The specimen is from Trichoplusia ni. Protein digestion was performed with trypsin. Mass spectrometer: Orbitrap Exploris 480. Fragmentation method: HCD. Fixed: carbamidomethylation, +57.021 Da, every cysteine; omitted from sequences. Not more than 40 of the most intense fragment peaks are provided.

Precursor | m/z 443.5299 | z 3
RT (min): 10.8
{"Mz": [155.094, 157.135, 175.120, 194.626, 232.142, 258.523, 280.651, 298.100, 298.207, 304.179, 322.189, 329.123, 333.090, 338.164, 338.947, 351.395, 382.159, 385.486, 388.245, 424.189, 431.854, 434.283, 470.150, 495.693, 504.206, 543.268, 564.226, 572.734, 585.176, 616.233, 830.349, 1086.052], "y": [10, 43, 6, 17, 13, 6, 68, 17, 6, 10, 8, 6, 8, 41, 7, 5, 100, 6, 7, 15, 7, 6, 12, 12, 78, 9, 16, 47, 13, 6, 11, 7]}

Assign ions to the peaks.
y1 +R	175.120
y2 +G	232.142
y3 +R	388.245
y3^2	194.626
y5^2 +GD	280.651
y6^2 +D	338.164
y8^2 +GD	424.189
y9^2 +C	504.206
y10^2 +H	572.734
y10^3	382.159
b3 +AIH	322.189
y5-NH3	543.268
y8-NH3	830.349
y9-NH3^2	495.693
y10-NH3^2	564.226
b3-H2O	304.179
a2	157.135
internal HC	298.100
internal CGD	333.090
internal HCGD	470.150

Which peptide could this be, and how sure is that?
  AIHCGDDGDRGR (very high)